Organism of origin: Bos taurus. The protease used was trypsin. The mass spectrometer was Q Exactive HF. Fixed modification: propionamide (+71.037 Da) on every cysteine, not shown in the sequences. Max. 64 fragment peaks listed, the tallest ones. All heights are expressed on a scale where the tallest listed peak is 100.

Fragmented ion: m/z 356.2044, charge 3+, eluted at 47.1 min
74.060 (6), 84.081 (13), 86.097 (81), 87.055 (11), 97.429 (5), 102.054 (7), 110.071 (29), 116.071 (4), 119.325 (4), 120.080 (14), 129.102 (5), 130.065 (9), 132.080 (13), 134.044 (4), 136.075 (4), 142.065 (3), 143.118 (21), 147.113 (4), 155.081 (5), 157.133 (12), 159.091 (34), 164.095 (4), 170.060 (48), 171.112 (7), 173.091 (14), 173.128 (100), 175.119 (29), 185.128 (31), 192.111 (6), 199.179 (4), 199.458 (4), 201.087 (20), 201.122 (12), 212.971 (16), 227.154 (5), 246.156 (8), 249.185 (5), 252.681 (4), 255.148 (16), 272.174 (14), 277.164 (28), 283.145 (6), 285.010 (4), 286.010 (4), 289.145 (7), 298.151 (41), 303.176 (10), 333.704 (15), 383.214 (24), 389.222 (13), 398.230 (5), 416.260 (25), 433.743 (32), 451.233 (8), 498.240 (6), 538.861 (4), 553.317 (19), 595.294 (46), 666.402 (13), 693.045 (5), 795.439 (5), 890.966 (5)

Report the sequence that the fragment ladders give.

In neutral form, the 3+ precursor at m/z 356.2044 has a mass of 1065.591 Da.

Take water plus a proton (19.018) as the start and read the y series from the C-terminus:
y1 175.119: +156.101 = R
y2 303.176: +128.057 = Q
y3 416.260: +113.084 = L/I
y4 553.317: +137.057 = H
y5 666.402: +113.085 = L/I
y6 795.439: +129.037 = E
MH+ - last y ion: 271.16 = an unresolved gap

These steps get as far as <271.16>ELHLQR, leaving the gaps open. L = Leu or Ile.

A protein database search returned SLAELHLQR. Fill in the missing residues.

- SLA: calculated 271.153, observed 271.16
Its calculated mass is 1065.593 Da, and the precursor gives 1065.591.

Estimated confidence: 99%
Fragment assignments:
175.119 → y1
303.176 → y2
416.260 → y3
553.317 → y4
277.164 → y4^2
666.402 → y5
333.704 → y5^2
795.439 → y6
398.230 → y6^2
433.743 → y7^2
201.122 → b2
389.222 → y6-H2O^2
173.128 → a2
157.133 → int LA-CO
173.091 → int AE-CO
185.128 → int LA
201.087 → int AE
86.097 → imm L/I
102.054 → imm E
110.071 → imm H